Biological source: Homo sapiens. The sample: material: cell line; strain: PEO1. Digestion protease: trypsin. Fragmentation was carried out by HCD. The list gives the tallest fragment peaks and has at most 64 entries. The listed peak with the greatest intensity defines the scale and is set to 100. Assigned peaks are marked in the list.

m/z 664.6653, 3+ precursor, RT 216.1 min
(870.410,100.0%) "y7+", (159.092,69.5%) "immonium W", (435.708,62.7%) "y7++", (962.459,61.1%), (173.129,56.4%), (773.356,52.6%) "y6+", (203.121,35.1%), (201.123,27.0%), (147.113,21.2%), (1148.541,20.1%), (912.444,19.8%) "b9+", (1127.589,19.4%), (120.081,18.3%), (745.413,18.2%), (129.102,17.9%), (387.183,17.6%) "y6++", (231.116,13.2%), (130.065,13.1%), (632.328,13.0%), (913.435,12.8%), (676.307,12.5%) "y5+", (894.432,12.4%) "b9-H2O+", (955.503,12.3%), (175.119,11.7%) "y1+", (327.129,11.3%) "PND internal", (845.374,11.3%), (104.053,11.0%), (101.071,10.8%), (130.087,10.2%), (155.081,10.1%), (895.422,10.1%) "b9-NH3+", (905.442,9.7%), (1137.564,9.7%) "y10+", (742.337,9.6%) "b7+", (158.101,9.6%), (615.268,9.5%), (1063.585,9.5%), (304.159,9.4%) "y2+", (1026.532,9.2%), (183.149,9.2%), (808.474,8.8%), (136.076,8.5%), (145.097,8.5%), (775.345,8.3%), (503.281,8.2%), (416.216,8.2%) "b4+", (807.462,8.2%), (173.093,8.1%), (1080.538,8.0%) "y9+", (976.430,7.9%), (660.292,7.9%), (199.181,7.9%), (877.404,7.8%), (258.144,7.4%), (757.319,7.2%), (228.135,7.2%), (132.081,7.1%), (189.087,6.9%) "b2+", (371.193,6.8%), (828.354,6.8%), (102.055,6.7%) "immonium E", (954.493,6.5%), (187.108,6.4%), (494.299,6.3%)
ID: TSLNPNDLGPLPPGWEER
Probability: 0.99
Competing matches: none in contention
Mods: none; Monoisotopic mass: 1990.9749 Da; Error: -0.4 ppm; Explained intensity: 41%; Backbone bonds with an ion: 10 of 17; Protein's organism: Homo sapiens; Neutral mass: 1990.974 Da; Stretches of unproven order: T1-S2, L3-N4, P5-D7, P10-L11, G14-E16